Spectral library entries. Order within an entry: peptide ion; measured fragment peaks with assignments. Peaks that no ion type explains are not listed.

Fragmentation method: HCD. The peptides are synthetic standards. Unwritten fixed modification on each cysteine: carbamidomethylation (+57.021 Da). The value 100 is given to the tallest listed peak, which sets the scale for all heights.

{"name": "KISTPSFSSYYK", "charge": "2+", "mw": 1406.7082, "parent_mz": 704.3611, "mz": [129.102, 130.087, 136.076, 147.113, 214.191, 224.176, 225.159, 242.186, 292.166, 301.223, 310.176, 312.191, 329.218, 402.272, 412.256, 430.266, 473.241, 489.732, 531.251, 540.255, 560.271, 647.303, 669.285, 695.357, 695.852, 761.421, 794.371, 848.457, 881.403, 917.481, 935.478, 960.446, 978.457, 1079.503, 1098.547, 1148.528, 1166.537, 1261.610, 1279.620], "intensity": [100, 4, 11, 11, 4, 6, 4, 18, 2, 1, 13, 2, 5, 6, 6, 12, 4, 4, 2, 1, 4, 5, 2, 16, 32, 1, 2, 1, 3, 2, 2, 2, 48, 10, 8, 2, 66, 6, 19], "ion": ["y1-H2O+", "y1-NH3+", "imm Y", "y1+", "a2+", "b2-H2O+", "b2-NH3+", "b2+", "y2-H2O+", "a3+", "y2+", "b3-NH3+", "b3+", "a4+", "b4-H2O+", "b4+", "y3+", "y8++", "y9-H2O++", "y9++", "y4+", "y5+", "int(PSFSSY)", "precursor-H2O++", "precursor-NH3++", "b7+", "y6+", "b8+", "y7+", "b9-H2O+", "b9+", "y8-H2O+", "y8+", "y9+", "b10+", "y10-H2O+", "y10+", "b11+", "y11+"]}
Match probability: 99%

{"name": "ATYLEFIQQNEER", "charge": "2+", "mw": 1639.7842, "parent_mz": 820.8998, "mz": [120.081, 136.076, 145.097, 155.081, 173.092, 175.119, 215.139, 233.164, 237.123, 242.149, 243.134, 249.160, 261.160, 265.119, 277.118, 277.154, 304.162, 318.145, 336.155, 378.203, 390.201, 406.198, 421.245, 433.205, 449.240, 507.246, 530.223, 547.246, 553.262, 560.272, 578.285, 657.292, 658.280, 675.306, 707.339, 785.353, 786.338, 803.364, 899.419, 916.449, 1046.495, 1063.517, 1174.550, 1175.533, 1192.559, 1305.645, 1468.713], "intensity": [3, 83, 5, 5, 7, 17, 3, 3, 4, 4, 14, 25, 3, 7, 5, 17, 17, 76, 23, 5, 9, 14, 7, 7, 9, 3, 4, 22, 5, 7, 10, 5, 8, 33, 8, 11, 18, 79, 5, 70, 8, 100, 8, 11, 87, 32, 9], "ion": ["imm F", "imm Y", "a2+", "b2-H2O+", "b2+", "y1+", "int(LE-CO)", "int(FI-CO)", "int(TY-CO)", "int(IQ)", "int(LE)", "int(YL-CO)", "int(FI)", "int(TY)", "int(EF)", "int(YL)", "y2+", "b3-H2O+", "b3+", "int(TYL)", "int(LEF)", "int(YLE)", "a4+", "y3+", "b4+", "int(TYLE)", "y4-NH3+", "y4+", "int(YLEF)", "b5-H2O+", "b5+", "y5-H2O+", "y5-NH3+", "y5+", "b6-H2O+", "y6-H2O+", "y6-NH3+", "y6+", "y7-NH3+", "y7+", "y8-NH3+", "y8+", "y9-H2O+", "y9-NH3+", "y9+", "y10+", "y11+"]}
Match probability: 99%

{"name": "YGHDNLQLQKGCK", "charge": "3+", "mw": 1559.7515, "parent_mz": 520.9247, "mz": [101.071, 110.071, 129.102, 130.086, 136.076, 147.113, 167.093, 195.088, 230.077, 242.149, 253.093, 302.151, 307.144, 340.138, 343.160, 350.657, 358.151, 364.165, 367.136, 422.724, 424.158, 447.563, 466.570, 473.175, 474.246, 480.218, 492.261, 570.194, 587.218, 593.801, 602.309, 603.294, 620.316, 682.298, 683.274, 700.304, 733.402, 811.343, 828.362, 844.436, 861.457], "intensity": [26, 74, 93, 22, 91, 38, 12, 25, 26, 19, 18, 14, 27, 8, 9, 8, 27, 100, 20, 9, 14, 21, 8, 16, 12, 20, 71, 19, 47, 8, 30, 55, 25, 8, 12, 40, 55, 10, 19, 21, 9], "ion": ["imm Q", "imm H", "y1-H2O+", "y1-NH3+", "imm Y", "y1+", "int(GH-CO)", "int(GH)", "int(DN)", "int(LQ)", "int(HD)", "y5-NH3++", "y2+", "b3-H2O+", "int(DNL)", "b6++", "b3+", "y3+", "int(HDN)", "y7-NH3++", "int(GHDN)", "y11+++", "y12+++", "b4+", "y4-H2O+", "int(HDNL)", "y4+", "b5-NH3+", "b5+", "y10-NH3++", "y10++", "y5-NH3+", "y5+", "b6-H2O+", "b6-NH3+", "b6+", "y6+", "b7-NH3+", "b7+", "y7-NH3+", "y7+"]}
Match probability: 99%

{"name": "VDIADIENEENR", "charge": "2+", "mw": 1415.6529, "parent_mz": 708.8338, "mz": [157.134, 175.119, 185.128, 187.108, 201.123, 215.103, 229.118, 243.133, 244.092, 272.135, 289.162, 300.156, 300.192, 310.176, 328.187, 358.161, 371.228, 373.135, 381.213, 399.224, 415.182, 418.204, 429.196, 486.254, 496.240, 514.250, 547.247, 599.343, 627.336, 644.265, 661.290, 772.320, 773.313, 790.333, 886.390, 903.416, 1000.437, 1001.420, 1018.444, 1071.469, 1072.459, 1089.481, 1202.566, 1317.592], "intensity": [6, 9, 8, 12, 16, 36, 13, 2, 2, 4, 15, 28, 6, 1, 36, 2, 4, 2, 2, 8, 13, 13, 2, 2, 5, 15, 9, 2, 2, 4, 42, 9, 7, 80, 3, 59, 4, 8, 100, 4, 7, 97, 14, 12], "ion": ["int(IA-CO)", "y1+", "int(IA)", "a2+", "int(DI-CO)", "b2+", "int(DI)", "int(IE)", "int(EN)", "y2-NH3+", "y2+", "int(DIA)", "a3+", "b3-H2O+", "b3+", "int(DIE)", "a4+", "int(ENE)", "b4-H2O+", "b4+", "int(DIAD)", "y3+", "int(ADIE)", "a5+", "b5-H2O+", "b5+", "y4+", "a6+", "b6+", "y5-NH3+", "y5+", "y6-H2O+", "y6-NH3+", "y6+", "y7-NH3+", "y7+", "y8-H2O+", "y8-NH3+", "y8+", "y9-H2O+", "y9-NH3+", "y9+", "y10+", "y11+"]}
Match probability: 99%

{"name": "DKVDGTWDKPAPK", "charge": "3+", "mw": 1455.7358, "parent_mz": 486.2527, "mz": [129.102, 130.087, 141.103, 147.113, 159.092, 169.097, 187.108, 206.632, 215.103, 226.119, 226.155, 227.102, 244.130, 244.165, 256.093, 272.124, 274.103, 297.192, 302.114, 315.203, 325.187, 343.198, 373.172, 412.259, 412.720, 421.233, 458.224, 460.183, 471.756, 491.263, 500.268, 515.246, 540.351, 548.776, 557.781, 607.314, 616.294, 655.379, 841.459, 999.529, 1114.554], "intensity": [100, 6, 3, 12, 44, 8, 5, 2, 7, 33, 16, 4, 19, 68, 2, 4, 5, 7, 3, 12, 11, 11, 3, 35, 2, 5, 5, 2, 3, 3, 7, 3, 15, 3, 7, 4, 4, 16, 10, 3, 3], "ion": ["y1-H2O+", "y1-NH3+", "int(PA-CO)", "y1+", "imm W", "int(PA)", "int(VD-CO)", "y4++", "int(VD)", "b2-H2O+", "y2-H2O+", "b2-NH3+", "b2+", "y2+", "int(DGT-H2O)", "int(VDG)", "int(DGT)", "y3-H2O+", "int(WD)", "y3+", "b3-H2O+", "b3+", "int(VDGT)", "y4+", "y7-NH3++", "y7++", "b4+", "int(DGTW)", "y8++", "y9-H2O++", "y9++", "b5+", "y5+", "y10-H2O++", "y10++", "y11++", "b6+", "y6+", "y7+", "y9+", "y10+"]}
Match probability: 99%

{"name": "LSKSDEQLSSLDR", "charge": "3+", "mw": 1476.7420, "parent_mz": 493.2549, "mz": [147.076, 173.129, 175.072, 175.119, 201.123, 216.134, 258.109, 273.119, 280.145, 290.146, 330.664, 332.109, 394.693, 400.717, 403.230, 418.194, 460.169, 490.262, 531.278, 559.283, 560.270, 577.294, 630.807, 639.322, 642.310, 660.320, 672.366, 673.833, 674.325, 682.836, 690.378, 770.369, 771.357, 788.379, 801.412, 818.437, 1132.516, 1149.540], "intensity": [2, 7, 2, 17, 6, 6, 2, 4, 2, 6, 2, 2, 5, 2, 12, 3, 2, 36, 5, 5, 3, 100, 2, 3, 5, 9, 3, 2, 6, 6, 26, 6, 6, 19, 3, 2, 2, 3], "ion": ["int(SS-CO)", "a2+", "int(SS)", "y1+", "b2+", "int(SK)", "int(EQ)", "y2-NH3+", "y5-H2O++", "y2+", "b6++", "int(SDE)", "b7++", "y7-H2O++", "y3+", "int(SKSD)", "int(SDEQ)", "y4+", "b5+", "y5-H2O+", "y5-NH3+", "y5+", "y11-NH3++", "y11++", "b6-H2O+", "b6+", "y6-H2O+", "y12-H2O++", "y12-NH3++", "y12++", "y6+", "b7-H2O+", "b7-NH3+", "b7+", "y7-NH3+", "y7+", "y10-NH3+", "y10+"]}
Match probability: 99%